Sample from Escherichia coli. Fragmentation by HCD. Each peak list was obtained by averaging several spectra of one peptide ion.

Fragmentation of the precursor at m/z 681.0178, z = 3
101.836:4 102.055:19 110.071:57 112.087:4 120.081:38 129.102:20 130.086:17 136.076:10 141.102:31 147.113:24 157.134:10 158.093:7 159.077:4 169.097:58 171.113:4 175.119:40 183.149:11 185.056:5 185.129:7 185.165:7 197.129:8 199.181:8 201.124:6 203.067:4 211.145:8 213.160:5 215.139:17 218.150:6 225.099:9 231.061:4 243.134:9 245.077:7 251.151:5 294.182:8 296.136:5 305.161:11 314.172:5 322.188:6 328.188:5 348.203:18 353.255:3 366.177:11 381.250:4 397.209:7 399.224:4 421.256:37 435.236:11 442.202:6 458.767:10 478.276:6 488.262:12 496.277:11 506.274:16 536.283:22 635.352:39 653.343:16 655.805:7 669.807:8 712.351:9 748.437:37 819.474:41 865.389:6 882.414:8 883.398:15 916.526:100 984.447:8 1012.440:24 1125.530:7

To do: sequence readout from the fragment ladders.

From precursor m/z 681.0178 and charge 3+, the neutral mass comes to 2040.032 Da.

y-ion series, C-terminus onward, starting at 19.018 (water plus a proton):
y1 175.119: +156.101 = R
y2 322.188: +147.069 = F
y3 421.256: +99.068 = V
y4 536.283: +115.027 = D
y5 635.352: +99.069 = V
y6 748.437: +113.085 = L/I
y7 819.474: +71.037 = A
y8 916.526: +97.052 = P
From the last y ion to the whole peptide (MH+): 1124.51 = a stretch that the mass alone does not identify

b ions: N-terminus first, starting mass one proton (1.007):
b2 211.145: +210.138 = possibly L/I + P (order not shown)
b3 348.203: +137.058 = H
b4 435.236: +87.033 = S
b5 506.274: +71.038 = A
b6 653.343: +147.069 = F
b8 883.398: +230.055 = maybe D + D
b9 1012.440: +129.042 = E
b10 1125.530: +113.090 = L/I

The steps fix [210.138 Da]HSAF[230.055 Da]ELPALVDVFR, where a mass stands for residues that they leave open. Leu and Ile weigh the same, so both are written L.

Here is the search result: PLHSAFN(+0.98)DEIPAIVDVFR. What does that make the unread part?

210.138 = PL (calculated 210.137)
230.055 = N(+0.98)D (calculated 230.054)
Peptide mass: 2040.032 Da (calculated).

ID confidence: 99%
Peak annotations: y1 175.119, y2 322.188, y3 421.256, y4 536.283, y5 635.352, y6 748.437, y7 819.474, y8 916.526, y8^2 458.767, b2 211.145, b3 348.203, b4 435.236, b5 506.274, b6 653.343, b8 883.398, b8^2 442.202, b9 1012.440, b10 1125.530, y1-17 158.093, y2-17 305.161, b5-18 488.262, b8-18 865.389, a2 183.149, a5 478.276, a9 984.447, internal PA-28 141.102, internal AI-28 157.134, internal SA 159.077, internal PA 169.097, internal AI 185.129, internal IV-28 185.165, internal N(+0.98)D-28 203.067, internal IV 213.160, internal EI-28 215.139, internal HS 225.099, internal N(+0.98)D 231.061, internal EI 243.134, internal DE 245.077, internal LH 251.151, internal HSA 296.136, internal VDV 314.172, internal IVD 328.188, internal PAIV 381.250, internal AIVD 399.224, internal PAIVD 496.277, imm E 102.055, imm H 110.071, imm R-17 112.087, imm F 120.081